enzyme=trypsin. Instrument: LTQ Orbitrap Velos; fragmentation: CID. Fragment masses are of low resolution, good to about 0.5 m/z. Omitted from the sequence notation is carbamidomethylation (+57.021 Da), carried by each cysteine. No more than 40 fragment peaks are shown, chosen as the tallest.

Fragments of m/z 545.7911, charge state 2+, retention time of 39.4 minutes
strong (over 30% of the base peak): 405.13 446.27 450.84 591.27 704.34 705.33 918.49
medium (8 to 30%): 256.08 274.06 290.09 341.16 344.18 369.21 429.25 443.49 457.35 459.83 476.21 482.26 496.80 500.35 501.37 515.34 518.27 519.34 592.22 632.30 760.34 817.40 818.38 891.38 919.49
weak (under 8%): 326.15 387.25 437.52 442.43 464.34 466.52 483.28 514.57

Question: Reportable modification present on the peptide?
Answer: Negative.

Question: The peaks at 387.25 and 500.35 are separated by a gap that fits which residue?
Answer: The gap equals 113.10 and corresponds to leucine or isoleucine (L/I), which has a residue mass of 113.08.

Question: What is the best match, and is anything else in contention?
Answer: SVSLLDAETR (firm)

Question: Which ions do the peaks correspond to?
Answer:
y6	704.34
y5	591.27
y3	405.13
y6 isotope	705.33
y7	817.40
b5-H2O	482.26
b5	500.35
b4-H2O	369.21
y4	476.21
y5 isotope	592.22
b3-H2O	256.08
b5 isotope	501.37
b3	274.06
y7 isotope	818.38
b4	387.25

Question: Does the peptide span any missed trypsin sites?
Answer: There are none.